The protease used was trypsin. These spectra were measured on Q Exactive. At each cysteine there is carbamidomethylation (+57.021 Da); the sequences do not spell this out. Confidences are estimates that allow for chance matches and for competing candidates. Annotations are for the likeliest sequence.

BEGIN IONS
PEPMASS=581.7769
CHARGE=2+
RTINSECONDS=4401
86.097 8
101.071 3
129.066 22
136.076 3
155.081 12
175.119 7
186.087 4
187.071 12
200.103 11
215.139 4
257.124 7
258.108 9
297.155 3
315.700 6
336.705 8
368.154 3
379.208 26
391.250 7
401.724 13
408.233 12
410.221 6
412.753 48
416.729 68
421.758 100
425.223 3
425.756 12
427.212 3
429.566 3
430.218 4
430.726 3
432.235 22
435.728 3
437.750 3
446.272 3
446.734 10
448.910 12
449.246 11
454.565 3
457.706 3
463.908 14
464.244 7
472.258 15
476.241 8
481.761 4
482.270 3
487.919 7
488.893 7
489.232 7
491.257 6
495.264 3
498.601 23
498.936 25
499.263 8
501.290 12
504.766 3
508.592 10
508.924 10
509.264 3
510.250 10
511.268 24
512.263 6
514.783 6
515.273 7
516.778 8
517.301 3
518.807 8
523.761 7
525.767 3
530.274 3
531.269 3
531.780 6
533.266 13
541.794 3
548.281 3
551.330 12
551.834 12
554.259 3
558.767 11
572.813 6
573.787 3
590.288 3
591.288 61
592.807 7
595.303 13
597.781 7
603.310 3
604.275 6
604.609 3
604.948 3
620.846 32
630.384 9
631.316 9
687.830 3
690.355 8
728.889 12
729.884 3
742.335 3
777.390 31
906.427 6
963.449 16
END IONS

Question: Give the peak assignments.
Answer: 175.119 (y_1 +R); 379.208 (y_3 +GF); 591.288 (y_5 +PD); 690.355 (y_6 +V); 777.390 (y_7 +S); 906.427 (y_8 +E); 963.449 (y_9 +G); 129.066 (b_2 +AG); 200.103 (b_3 +A); 257.124 (b_4 +G); 368.154 (b_5-H2O); 554.259 (b_7-H2O); 101.071 (a_2)

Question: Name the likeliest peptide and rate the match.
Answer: AGAGESVPDGFR [99%]